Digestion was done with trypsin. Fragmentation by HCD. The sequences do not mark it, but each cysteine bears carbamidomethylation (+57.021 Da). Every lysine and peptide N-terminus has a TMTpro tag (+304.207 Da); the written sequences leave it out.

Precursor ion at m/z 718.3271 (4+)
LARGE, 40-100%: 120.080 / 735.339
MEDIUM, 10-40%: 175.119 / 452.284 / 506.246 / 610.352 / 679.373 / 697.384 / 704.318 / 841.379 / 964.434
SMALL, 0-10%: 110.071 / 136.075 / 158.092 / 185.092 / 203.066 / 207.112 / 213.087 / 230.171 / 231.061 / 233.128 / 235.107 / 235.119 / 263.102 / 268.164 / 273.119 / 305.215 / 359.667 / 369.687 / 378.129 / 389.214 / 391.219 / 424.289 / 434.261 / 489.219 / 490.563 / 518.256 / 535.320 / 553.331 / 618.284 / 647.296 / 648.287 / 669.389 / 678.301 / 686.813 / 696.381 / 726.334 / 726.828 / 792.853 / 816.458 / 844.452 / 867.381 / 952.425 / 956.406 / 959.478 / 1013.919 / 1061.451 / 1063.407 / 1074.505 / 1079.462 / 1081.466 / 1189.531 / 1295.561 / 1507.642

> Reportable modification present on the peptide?
The answer is no.

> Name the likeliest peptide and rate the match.
FTGSFDDDPDPHRDPYGEEVDR (very strong, 99%)

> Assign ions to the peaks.
110.07 = Imm-H, 120.08 = Imm-F, 136.08 = Imm-Y, 158.09 = y1-NH3+, 175.12 = y1+, 185.09 = internal DP-CO, 203.07 = internal DD-CO, 207.11 = internal SF-CO, 213.09 = internal DP, 231.06 = internal DD, 235.11 = internal SF, 235.12 = internal PH, 263.10 = internal FD, 273.12 = y2-NH3+, 305.22 = tag ion, 378.13 = internal FDD, 389.21 = y3+, 391.22 = internal PHR, 424.29 = a1+, 452.28 = b1+, 490.56 = y12+++, 506.25 = internal DPHR, 518.26 = y4+, 535.32 = b2-H2O+, 553.33 = b2+, 610.35 = b3+, 618.28 = y10++, 647.30 = y5+, 669.39 = a4+, 678.30 = y11-NH3++, 679.37 = b4-H2O+, 686.81 = y11++, 697.38 = b4+, 704.32 = y6+, 726.33 = y12-H2O++, 726.83 = y12-NH3++, 735.34 = y12++, 792.85 = y13++, 816.46 = a5+, 841.38 = y14++, 844.45 = b5+, 867.38 = y7+, 956.41 = y16++, 959.48 = b6+, 964.43 = y8+, 1013.92 = y17++, 1061.45 = y9-H2O+, 1074.51 = b7+, 1079.46 = y9+, 1189.53 = b8+

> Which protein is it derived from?
Protein transport protein Sec16A (SEC16A, O15027), residues 1324 to 1345.

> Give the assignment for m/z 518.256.
Peak m/z 518.256 -> y4+: the last 4 residues (EVDR), charge 1+.

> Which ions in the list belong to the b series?
b1, b2, b3, b4, b5, b6, b7 and b8.